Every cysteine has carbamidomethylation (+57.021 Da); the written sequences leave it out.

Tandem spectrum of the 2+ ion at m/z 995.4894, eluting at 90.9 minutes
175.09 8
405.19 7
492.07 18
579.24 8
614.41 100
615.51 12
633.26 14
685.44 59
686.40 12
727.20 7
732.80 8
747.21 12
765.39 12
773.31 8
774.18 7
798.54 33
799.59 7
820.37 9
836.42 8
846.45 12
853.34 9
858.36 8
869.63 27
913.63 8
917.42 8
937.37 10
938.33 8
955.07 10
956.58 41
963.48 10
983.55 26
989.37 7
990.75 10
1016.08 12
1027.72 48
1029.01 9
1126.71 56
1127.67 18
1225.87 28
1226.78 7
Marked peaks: 175.09 -> y(1) +R; 614.41 -> y(5); 685.44 -> y(6) +A; 798.54 -> y(7) +L; 869.63 -> y(8) +A; 956.58 -> y(9) +S; 1027.72 -> y(10) +A; 1126.71 -> y(11) +V; 1225.87 -> y(12) +V; 492.07 -> b(4); 579.24 -> b(5) +S; 765.39 -> b(6) +W; 963.48 -> b(8) +VV; 747.21 -> b(6)-H2O; 846.45 -> b(7)-H2O; 836.42 -> a(7); 615.51 -> y(5) M+1; 686.40 -> y(6) M+1; 799.59 -> y(7) M+1; 1127.67 -> y(11) M+1; 1226.78 -> y(12) M+1
Rank 1: SCEDSWVVASALAPLTQR (prob. 0.99)
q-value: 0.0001 | From protein: Alkanesulfonate monooxygenase (ssuD, B7KX11) | Stretches of unproven order: S1-D4, P14-Q17

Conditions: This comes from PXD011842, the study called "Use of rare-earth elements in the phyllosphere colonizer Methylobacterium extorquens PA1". Taxonomy: Methylorubrum extorquens PA1. Experimental condition: strain: PA1; material: bacterial cells; setting: in planta (Arabidopsis thaliana phyllosphere). The protein sample was treated with trypsin for digestion. Instrument: Orbitrap Fusion (fragmentation by HCD). Fragment m/z values are accurate only to about 0.5.